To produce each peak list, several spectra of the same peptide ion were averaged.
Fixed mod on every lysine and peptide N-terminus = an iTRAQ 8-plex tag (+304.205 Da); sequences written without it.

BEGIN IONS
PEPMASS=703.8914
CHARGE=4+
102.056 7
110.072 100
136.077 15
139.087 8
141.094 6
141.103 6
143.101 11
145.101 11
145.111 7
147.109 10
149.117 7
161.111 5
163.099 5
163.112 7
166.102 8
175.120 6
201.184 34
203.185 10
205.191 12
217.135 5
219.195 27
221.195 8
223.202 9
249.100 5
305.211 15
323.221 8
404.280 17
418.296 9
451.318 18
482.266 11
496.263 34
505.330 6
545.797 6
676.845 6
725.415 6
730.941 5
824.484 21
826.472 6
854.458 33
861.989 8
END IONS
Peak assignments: 102.06 immonium E, 110.07 immonium H, 136.08 immonium Y, 305.21 tag ion, 404.28 b1, 451.32 y1, 496.26 b6(2+), 505.33 b2, 545.80 b7(2+), 676.85 b9(2+), 725.42 b4, 730.94 y7(2+), 824.48 y4, 826.47 a5, 854.46 b5, 861.99 y9(2+)
Interpretation: VTYGEHVFDFGKPFEK, probability 99%
Mods: only the fixed ones | Elemental formula: C112[13C]21H198N29[15N]3O34 | Matched intensity: 56% | Bonds covered: 9 of 15 | Protein: Lysine--tRNA ligase, heat inducible (lysU, P0A8N5) | Position in protein: 311-326 | Species: Escherichia coli

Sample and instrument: The sample originates from Escherichia coli. For these spectra the fragmentation method was HCD.